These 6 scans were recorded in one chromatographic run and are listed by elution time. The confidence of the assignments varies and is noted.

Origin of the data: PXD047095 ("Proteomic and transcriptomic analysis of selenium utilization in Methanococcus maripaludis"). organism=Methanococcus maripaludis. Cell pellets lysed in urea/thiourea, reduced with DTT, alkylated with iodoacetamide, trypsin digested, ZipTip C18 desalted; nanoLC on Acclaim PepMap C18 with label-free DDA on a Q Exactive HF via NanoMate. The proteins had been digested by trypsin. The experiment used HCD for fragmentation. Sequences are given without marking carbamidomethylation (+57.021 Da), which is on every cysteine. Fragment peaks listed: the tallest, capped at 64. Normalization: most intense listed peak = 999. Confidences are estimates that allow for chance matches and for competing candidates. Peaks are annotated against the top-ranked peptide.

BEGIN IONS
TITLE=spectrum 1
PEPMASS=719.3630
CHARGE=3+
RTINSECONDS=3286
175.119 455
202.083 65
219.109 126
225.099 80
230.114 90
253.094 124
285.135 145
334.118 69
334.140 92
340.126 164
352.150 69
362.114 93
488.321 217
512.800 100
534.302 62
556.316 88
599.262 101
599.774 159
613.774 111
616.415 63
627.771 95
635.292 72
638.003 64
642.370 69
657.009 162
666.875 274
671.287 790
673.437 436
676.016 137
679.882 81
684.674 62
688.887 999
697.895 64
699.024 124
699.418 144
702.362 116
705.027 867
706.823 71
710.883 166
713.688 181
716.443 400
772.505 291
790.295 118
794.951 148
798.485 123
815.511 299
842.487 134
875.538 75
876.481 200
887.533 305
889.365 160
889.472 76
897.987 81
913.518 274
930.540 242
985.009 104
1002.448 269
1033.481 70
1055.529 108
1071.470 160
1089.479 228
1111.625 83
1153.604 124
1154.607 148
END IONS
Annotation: none made
Interpretation: unknown

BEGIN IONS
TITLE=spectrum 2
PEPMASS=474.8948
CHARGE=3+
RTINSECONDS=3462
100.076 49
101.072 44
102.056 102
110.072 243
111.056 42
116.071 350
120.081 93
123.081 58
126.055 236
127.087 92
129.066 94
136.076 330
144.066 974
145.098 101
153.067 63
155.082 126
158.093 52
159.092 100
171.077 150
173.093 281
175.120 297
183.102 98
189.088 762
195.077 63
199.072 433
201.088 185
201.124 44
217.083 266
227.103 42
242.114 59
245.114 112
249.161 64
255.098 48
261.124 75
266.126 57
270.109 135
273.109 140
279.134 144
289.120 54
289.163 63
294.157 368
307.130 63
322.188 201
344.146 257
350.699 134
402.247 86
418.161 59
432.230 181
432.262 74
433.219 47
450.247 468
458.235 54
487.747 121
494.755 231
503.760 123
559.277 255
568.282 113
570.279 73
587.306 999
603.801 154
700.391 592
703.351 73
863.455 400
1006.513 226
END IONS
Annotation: none made
Interpretation: no peptide assigned

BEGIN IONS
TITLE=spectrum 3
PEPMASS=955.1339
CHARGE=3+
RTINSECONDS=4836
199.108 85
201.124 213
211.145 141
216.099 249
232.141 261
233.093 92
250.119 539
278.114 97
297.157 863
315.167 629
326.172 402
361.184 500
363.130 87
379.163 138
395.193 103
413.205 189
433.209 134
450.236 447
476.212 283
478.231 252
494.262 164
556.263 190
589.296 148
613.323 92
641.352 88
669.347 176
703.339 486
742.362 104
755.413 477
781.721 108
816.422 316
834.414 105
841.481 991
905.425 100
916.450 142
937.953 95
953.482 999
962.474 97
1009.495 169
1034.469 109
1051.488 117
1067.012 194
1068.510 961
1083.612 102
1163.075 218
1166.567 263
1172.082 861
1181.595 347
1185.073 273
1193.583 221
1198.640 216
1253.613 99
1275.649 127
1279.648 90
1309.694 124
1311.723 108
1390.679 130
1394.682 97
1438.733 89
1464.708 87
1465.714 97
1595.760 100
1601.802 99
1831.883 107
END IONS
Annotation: 232.14 is y2, 361.18 is y3, 476.21 is y4, 589.30 is y5, 703.34 is y6, 816.42 is y7, 953.48 is y8, 937.95 is y15(2+), 1193.58 is y20(2+), 201.12 is b2, 315.17 is b3, 478.23 is b4, 1185.07 is y20-NH3(2+), 297.16 is b3-H2O, 450.24 is a4, 326.17 is internal PID, 379.16 is internal TNY, 413.21 is internal PIDS
Interpretation: VTNYPIDSVME[+14.0157]YEKLNHINIDEGR
ID confidence: doubtful
Alternative assignments: VTNYPIDSVMEYE[+14.0157]KLNHINIDEGR (doubtful); VTNYPIDSVMEYEK[+14.0157]LNHINIDEGR (doubtful)
The peaks do not settle the modification site.

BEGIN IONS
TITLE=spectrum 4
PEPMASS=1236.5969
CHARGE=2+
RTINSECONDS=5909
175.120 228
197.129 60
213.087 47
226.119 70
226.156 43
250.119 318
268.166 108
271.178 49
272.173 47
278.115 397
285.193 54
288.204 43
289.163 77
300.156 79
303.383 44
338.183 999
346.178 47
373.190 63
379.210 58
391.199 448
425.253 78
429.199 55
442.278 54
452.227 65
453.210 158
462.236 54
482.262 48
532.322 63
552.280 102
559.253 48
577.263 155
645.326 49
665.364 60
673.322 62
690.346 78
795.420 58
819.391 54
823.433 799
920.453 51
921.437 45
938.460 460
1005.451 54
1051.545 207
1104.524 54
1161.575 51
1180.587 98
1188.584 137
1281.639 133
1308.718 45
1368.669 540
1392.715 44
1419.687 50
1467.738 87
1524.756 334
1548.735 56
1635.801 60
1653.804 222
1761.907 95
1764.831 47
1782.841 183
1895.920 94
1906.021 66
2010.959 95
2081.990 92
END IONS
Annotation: 175.12 is y1, 338.18 is y2, 453.21 is y3, 552.28 is y4, 665.36 is y5, 823.43 is y7, 938.46 is y8, 1051.55 is y9, 1180.59 is y10, 1281.64 is y11, 1368.67 is y12, 1467.74 is y13, 1524.76 is y14, 1653.80 is y15, 1782.84 is y16, 1895.92 is y17, 2010.96 is y18, 2081.99 is y19, 278.12 is b2, 391.20 is b3, 462.24 is b4, 577.26 is b5, 690.35 is b6, 819.39 is b7, 1005.45 is b9, 1104.52 is b10, 920.45 is y8-H2O, 921.44 is y8-NH3, 1635.80 is y15-H2O, 1764.83 is y16-H2O, 373.19 is b3-H2O, 559.25 is b5-H2O, 673.32 is b6-NH3, 250.12 is a2, 300.16 is internal IAD, 429.20 is internal ADLE
Interpretation: NYIADLEEGVSTEIN[+0.9840]GTIVDYR
ID confidence: confident

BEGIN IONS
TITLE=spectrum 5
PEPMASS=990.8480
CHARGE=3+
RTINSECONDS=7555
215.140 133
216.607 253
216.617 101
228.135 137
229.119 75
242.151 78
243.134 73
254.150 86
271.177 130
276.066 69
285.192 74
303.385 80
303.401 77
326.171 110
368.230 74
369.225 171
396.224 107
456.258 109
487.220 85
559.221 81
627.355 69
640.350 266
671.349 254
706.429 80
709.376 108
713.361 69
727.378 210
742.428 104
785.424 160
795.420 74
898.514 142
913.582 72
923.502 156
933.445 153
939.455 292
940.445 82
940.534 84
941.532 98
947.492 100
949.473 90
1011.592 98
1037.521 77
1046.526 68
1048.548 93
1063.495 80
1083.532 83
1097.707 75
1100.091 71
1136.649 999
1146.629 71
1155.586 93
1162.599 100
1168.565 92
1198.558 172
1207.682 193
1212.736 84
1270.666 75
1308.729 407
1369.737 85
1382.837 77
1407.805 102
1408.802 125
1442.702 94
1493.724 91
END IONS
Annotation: 706.43 is y6, 940.53 is y8, 1136.65 is y10, 1207.68 is y11, 1308.73 is y12, 1407.81 is y13, 640.35 is b6, 727.38 is b7, 923.50 is b9, 1083.53 is b10, 1198.56 is b11, 709.38 is b7-H2O, 396.22 is internal PANL, 941.53 is y8 13C, 1408.80 is y13 13C
Interpretation: MPANLISPVCDM[+15.9949]GSAVTAPVYAAILAYR picked at isotope +3
ID confidence: fairly confident

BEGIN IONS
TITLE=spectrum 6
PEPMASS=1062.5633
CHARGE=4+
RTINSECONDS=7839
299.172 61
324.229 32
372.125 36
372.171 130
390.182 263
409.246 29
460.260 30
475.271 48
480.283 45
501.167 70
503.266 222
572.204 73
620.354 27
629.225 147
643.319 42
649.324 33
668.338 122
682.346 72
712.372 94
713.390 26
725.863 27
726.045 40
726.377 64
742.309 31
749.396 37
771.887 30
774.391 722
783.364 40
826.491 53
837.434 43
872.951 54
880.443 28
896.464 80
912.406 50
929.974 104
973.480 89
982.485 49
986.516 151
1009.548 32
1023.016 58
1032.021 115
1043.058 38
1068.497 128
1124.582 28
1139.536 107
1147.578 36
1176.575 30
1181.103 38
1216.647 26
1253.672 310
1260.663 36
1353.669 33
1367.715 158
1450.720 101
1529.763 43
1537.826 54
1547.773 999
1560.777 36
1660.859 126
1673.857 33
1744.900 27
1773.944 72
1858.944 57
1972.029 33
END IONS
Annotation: 668.34 is y6, 783.36 is y7, 912.41 is y8, 1068.50 is y10, 1139.54 is y11, 1353.67 is y13, 1450.72 is y14, 725.86 is y14(2+), 1547.77 is y15, 774.39 is y15(2+), 1660.86 is y16, 1773.94 is y17, 1216.65 is y34(3+), 390.18 is b3, 503.27 is b4, 826.49 is b7, 986.52 is b8, 982.49 is b17(2+), 1032.02 is b18(2+), 726.05 is b19(3+), 1181.10 is b21(2+), 1529.76 is y15-H2O, 372.17 is b3-H2O, 929.97 is b16-H2O(2+), 973.48 is b17-H2O(2+), 1023.02 is b18-H2O(2+), 475.27 is a4, 299.17 is internal LAN, 324.23 is internal IPL, 409.25 is internal LPPT, 480.28 is internal PPTIA, 712.37 is internal PLICID, 726.38 is b19(3+) 13C
Interpretation: MSK[+43.0058]IPLICIDPHETPTSVLANIILPPTIAGVEDTGTAYR
ID confidence: leaning
Alternative assignments: [+43.0058]-MSKIPLICIDPHETPTSVLANIILPPTIAGVEDTGTAYR (doubtful)
The peaks do not settle the modification site.